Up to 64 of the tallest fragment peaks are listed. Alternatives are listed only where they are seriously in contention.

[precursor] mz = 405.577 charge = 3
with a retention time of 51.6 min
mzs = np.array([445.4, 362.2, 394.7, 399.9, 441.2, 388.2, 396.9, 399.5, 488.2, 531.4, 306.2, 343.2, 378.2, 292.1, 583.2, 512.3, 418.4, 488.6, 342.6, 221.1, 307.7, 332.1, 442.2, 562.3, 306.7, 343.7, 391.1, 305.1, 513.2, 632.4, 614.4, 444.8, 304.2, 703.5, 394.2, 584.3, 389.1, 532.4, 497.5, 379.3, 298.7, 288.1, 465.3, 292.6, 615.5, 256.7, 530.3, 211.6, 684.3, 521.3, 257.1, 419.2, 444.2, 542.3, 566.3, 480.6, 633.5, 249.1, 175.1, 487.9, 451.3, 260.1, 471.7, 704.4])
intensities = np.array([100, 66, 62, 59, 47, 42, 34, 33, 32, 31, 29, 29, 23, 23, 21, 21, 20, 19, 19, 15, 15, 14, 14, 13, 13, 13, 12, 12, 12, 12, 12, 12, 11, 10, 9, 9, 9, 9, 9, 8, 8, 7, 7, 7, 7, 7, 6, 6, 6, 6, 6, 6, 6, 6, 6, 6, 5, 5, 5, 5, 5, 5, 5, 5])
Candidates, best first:
- (tmtpro)-LLTAAHER, probability 99%
Modifications: a TMTpro tag on the N-terminus; Calculated monoisotopic mass: 1213.7104 Da; Cleavages seen: 7 of 7; Taxon: Streptomyces formicae
Peaks accounted for: y1 at 175.1, y3 2+ at 221.1, y4 2+ at 256.7, y5 2+ at 292.1, y2 at 304.2, y6 2+ at 342.6, b5 2+ at 388.2, b1 at 418.4, b1 isotope at 419.2, y3 at 441.2, y3 isotope at 442.2, y4 at 512.3, b2 at 531.4, b2 isotope at 532.4, y5 at 583.2, y5 isotope at 584.3, b3-H2O at 614.4, b3 at 632.4, b3 isotope at 633.5, y6 at 684.3, b4 at 703.5, b4 isotope at 704.4

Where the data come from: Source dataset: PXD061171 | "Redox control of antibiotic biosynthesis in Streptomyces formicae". The sample was prepared from Streptomyces formicae. Conditions of this sample: material: whole-cell biomass; medium: SFM agar; time: 5 days growth. Digestion: trypsin. Instrument: Orbitrap Eclipse; fragmentation: CID. Low-resolution MS/MS; allow 0.5 m/z on fragment masses.